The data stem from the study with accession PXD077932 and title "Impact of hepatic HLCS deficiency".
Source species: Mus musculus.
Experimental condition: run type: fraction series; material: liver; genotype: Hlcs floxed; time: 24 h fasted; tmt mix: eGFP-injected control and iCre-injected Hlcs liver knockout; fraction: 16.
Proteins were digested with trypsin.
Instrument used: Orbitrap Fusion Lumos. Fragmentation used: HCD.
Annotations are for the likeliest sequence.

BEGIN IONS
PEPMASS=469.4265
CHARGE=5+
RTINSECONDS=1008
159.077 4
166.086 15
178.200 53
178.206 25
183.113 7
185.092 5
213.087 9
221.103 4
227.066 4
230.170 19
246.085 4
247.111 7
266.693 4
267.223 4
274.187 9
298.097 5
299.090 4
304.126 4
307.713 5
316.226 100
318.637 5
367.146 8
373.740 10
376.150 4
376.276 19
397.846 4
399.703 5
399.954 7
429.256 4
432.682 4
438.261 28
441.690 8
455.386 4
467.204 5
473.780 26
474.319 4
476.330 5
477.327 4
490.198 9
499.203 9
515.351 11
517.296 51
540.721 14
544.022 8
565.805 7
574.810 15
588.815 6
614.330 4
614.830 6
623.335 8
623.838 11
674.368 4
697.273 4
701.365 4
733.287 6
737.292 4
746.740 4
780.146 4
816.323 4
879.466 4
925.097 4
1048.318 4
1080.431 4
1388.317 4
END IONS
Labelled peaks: 376.276: y1 +K[TMT6plex], 266.693: y2(2+) +R, 316.226: y3(2+) +V, 373.740: y4(2+) +D, 438.261: y5(2+) +E, 473.780: y6(2+) +A, 517.296: y7(2+) +S, 574.810: y8(2+) +D, 623.335: y9(2+) +P, 247.111: b2 +VM[Oxidation], 304.126: b7(3+), 499.203: b8(2+) +S, 515.351: y2-17, 307.713: y3-17(2+), 429.256: y5-18(2+), 565.805: y8-18(2+), 614.330: y9-18(2+), 183.113: b2-64, 467.204: b4-18, 1080.431: b9-18, 540.721: b9-18(2+), 159.077: int(SA), 185.092: int(PD-28), 213.087: int(PD), 298.097: int(C[Carbamidomethyl]H), 230.170: intact tag, 614.830: y9-18(2+) M+1, 623.838: y9(2+) M+1
Peptide candidates: {"VM[Oxidation]HTQC[Carbamidomethyl]HSTPDSAEDVRK[TMT6plex]": "98%"}
Modified residues: oxidation on M2, carbamidomethylation on C6 and a TMT 6/10/11-plex tag on K18
Chemical formula: C92[13C]4H156N29[15N]O34S2
Matched intensity: 61%
Bonds covered: 12 of 17
Source protein: Alpha-2-HS-glycoprotein (Ahsg, P29699)
Residues: 127-144
Protein's organism: Mus musculus
Residues the ladder does not order: V1-M2, H3-H7